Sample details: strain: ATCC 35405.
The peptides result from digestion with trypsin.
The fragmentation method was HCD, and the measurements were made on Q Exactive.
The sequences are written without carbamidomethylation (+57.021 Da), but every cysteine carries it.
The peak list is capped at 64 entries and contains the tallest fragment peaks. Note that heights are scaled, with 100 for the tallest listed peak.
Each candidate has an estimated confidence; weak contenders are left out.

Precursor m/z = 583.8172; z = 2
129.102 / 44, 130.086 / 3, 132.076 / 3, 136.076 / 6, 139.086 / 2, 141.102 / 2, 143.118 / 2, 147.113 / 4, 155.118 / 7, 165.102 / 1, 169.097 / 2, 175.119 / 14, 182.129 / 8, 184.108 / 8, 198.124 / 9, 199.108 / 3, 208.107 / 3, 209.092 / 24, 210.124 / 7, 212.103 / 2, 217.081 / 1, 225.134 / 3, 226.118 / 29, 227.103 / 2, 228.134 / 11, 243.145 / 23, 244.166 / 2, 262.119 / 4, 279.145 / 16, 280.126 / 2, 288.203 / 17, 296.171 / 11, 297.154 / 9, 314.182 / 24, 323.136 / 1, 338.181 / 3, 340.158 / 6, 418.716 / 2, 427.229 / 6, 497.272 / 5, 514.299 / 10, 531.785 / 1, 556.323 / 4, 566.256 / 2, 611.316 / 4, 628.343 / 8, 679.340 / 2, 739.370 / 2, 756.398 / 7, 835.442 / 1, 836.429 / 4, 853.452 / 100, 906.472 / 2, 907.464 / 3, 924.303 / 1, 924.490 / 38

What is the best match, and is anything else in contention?
NKAPQNPELR (99%)

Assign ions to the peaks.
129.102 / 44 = ?, 130.086 / 3 = ?, 132.076 / 3 = ?, 136.076 / 6 = ?, 139.086 / 2 = ?, 141.102 / 2 = internal AP-CO, 143.118 / 2 = ?, 147.113 / 4 = ?, 155.118 / 7 = ?, 165.102 / 1 = ?, 169.097 / 2 = internal AP, 175.119 / 14 = y1, 182.129 / 8 = ?, 184.108 / 8 = internal NP-CO, 198.124 / 9 = ?, 199.108 / 3 = internal PE-CO, 208.107 / 3 = ?, 209.092 / 24 = internal PE-H2O, 210.124 / 7 = ?, 212.103 / 2 = internal NP, 217.081 / 1 = ?, 225.134 / 3 = b2-H2O, 226.118 / 29 = b2-NH3, 227.103 / 2 = internal PE, 228.134 / 11 = ?, 243.145 / 23 = b2, 244.166 / 2 = ?, 262.119 / 4 = ?, 279.145 / 16 = ?, 280.126 / 2 = ?, 288.203 / 17 = y2, 296.171 / 11 = b3-H2O, 297.154 / 9 = b3-NH3, 314.182 / 24 = b3, 323.136 / 1 = ?, 338.181 / 3 = ?, 340.158 / 6 = ?, 418.716 / 2 = y7-NH3++, 427.229 / 6 = y7++, 497.272 / 5 = y4-NH3, 514.299 / 10 = y4, 531.785 / 1 = ?, 556.323 / 4 = ?, 566.256 / 2 = internal PQNPE, 611.316 / 4 = y5-NH3, 628.343 / 8 = y5, 679.340 / 2 = internal PQNPEL, 739.370 / 2 = y6-NH3, 756.398 / 7 = y6, 835.442 / 1 = y7-H2O, 836.429 / 4 = y7-NH3, 853.452 / 100 = y7, 906.472 / 2 = y8-H2O, 907.464 / 3 = y8-NH3, 924.303 / 1 = ?, 924.490 / 38 = y8

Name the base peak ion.
The m/z 853.452 peak is y7, meaning the last 7 residues (PQNPELR), charge 1+.

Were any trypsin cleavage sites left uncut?
Cleavage did not occur after K2; the total is 1.

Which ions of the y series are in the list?
y1, y2, y4, y5, y6, y7 and y8.

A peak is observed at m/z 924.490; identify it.
The peak at m/z 924.490 is y8: the last 8 residues (APQNPELR), charge 1+.